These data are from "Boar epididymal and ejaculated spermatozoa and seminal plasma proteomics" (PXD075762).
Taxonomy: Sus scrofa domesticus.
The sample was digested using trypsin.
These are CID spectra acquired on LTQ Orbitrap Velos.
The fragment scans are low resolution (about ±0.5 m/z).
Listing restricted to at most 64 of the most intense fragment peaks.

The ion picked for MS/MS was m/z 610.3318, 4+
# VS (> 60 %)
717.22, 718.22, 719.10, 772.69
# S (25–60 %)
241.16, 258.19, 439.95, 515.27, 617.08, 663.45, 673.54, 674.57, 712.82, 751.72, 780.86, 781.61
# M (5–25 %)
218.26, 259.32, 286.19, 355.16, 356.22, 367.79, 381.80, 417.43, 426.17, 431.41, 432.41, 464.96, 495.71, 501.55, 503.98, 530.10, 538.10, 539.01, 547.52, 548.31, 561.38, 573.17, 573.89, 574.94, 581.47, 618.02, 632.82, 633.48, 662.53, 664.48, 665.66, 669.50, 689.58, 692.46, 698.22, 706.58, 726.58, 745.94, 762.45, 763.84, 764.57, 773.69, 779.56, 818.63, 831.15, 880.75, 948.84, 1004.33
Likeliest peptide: WVEKHVVQSISAQQEKETIAK - 99%
Modified residues: none
Formula: C108H176N30O34
Precursor error: +0.6 ppm
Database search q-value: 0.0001
Residues whose order the peaks leave open: E3-K4, H5-V6, A12-Q14, E17-I19, A20-K21
Explained peaks:
218.26: y2
258.19: a2
286.19: b2
439.95: b7^2
503.98: b8^2
547.52: b9^2
561.38: y5
573.17: y10^2
617.08: y11^2
673.54: y12^2
689.58: y6
717.22: y13^2
751.72: y20^3
762.45: b6-NH3
779.56: b6
780.86: y14^2
818.63: y7
948.84: y17^2